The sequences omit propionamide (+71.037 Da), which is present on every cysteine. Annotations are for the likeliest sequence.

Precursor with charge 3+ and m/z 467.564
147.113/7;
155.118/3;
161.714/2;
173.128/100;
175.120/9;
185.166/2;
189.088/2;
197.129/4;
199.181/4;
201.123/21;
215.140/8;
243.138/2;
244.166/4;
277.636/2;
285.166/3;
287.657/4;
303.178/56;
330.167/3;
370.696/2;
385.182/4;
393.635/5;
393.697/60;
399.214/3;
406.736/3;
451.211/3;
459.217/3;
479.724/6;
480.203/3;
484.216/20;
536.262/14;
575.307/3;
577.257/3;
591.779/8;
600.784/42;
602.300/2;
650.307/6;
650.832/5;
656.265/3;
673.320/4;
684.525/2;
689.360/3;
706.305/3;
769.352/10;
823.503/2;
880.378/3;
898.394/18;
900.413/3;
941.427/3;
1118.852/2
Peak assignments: {"175.120": "y1", "303.178": "y2", "287.657": "y4^2", "393.697": "y6^2", "451.211": "y7^2", "479.724": "y8^2", "536.262": "y9^2", "600.784": "y10^2", "201.123": "b2", "330.167": "b3", "285.166": "y2-18", "769.352": "y6-17", "385.182": "y6-17^2", "591.779": "y10-18^2", "173.128": "a2", "484.216": "int. DPDR"}
Leading candidate: TVELGDPDRDQR
Conf.: firm, 99%
PTMs: none
Theoretical neutral mass: 1399.6692 Da
Bond coverage: 8 of 11
Source protein: Death domain-containing membrane protein NRADD (Nradd, Q8CJ26)
Residues: 91-102
Residues the ladder does not order: T1-V2, P7-D8, R9-D10

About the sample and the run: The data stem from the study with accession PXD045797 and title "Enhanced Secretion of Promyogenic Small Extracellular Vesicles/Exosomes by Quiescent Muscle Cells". The sample was sourced from Mus musculus. Sample details: strain: C2C12A2 myoblast subclone; material: small extracellular vesicles (exosomes) from culture supernatant; extract: ultracentrifugation exosome pellet, SDS-PAGE in-gel trypsin digest. Cleaved with trypsin. Fragmentation was carried out by HCD, with Orbitrap Exploris 240 as the instrument.